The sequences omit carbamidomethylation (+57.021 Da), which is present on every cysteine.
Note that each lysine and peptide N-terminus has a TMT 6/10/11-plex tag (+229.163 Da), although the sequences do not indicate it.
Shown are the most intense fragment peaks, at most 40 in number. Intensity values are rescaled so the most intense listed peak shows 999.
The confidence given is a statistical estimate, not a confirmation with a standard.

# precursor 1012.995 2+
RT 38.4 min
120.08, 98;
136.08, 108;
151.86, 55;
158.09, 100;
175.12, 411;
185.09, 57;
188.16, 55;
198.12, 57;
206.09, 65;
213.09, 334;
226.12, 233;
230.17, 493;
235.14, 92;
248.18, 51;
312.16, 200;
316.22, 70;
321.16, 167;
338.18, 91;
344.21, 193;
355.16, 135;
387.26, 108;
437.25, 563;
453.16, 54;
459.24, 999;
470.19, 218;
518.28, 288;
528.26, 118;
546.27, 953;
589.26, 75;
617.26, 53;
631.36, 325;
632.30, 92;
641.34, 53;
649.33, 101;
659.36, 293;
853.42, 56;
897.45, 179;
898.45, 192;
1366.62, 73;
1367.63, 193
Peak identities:
y1+ +R: 175.12
y2+ +Y: 338.18
y3+ +V: 437.25
y5+ +PD: 649.33
y7+ +FT: 897.45
y11+: 1366.62
b1+ +N: 344.21
b2+ +D: 459.24
b3+ +S: 546.27
b4+ +I: 659.36
y1-NH3+: 158.09
y2-NH3+: 321.16
y5-NH3+: 632.30
b3-H2O+: 528.26
b4-H2O+: 641.34
a1+: 316.22
a3+: 518.28
a4+: 631.36
internal PD-CO: 185.09
internal PQ-CO: 198.12
internal PD: 213.09
internal PQ: 226.12
internal PDV: 312.16
internal PQE: 355.16
internal PQED: 470.19
internal PQEDF: 617.26
imm F: 120.08
imm Y: 136.08
whole tag: 230.17
y7+ 13C: 898.45
Candidate: NDSIPQEDFTPDVYR
ID confidence: confident
Modified residues: only the fixed ones | Chemical formula: C86[13C]4H134N21[15N]O31 | Explained intensity: 90% | Backbone bonds with an ion: 9 of 14 | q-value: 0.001 | Protein: 1-phosphatidylinositol 4,5-bisphosphate phosphodiesterase beta-1 (Plcb1, P10687) | Measured neutral mass: 2023.975 Da | Residues the ladder does not order: P5-D8, F9-T10, P11-D12

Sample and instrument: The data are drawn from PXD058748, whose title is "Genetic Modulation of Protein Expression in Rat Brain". Derived from Rattus norvegicus. Sample conditions: material: whole brain. enzyme=trypsin. Instrument: Orbitrap Fusion (fragmentation by HCD).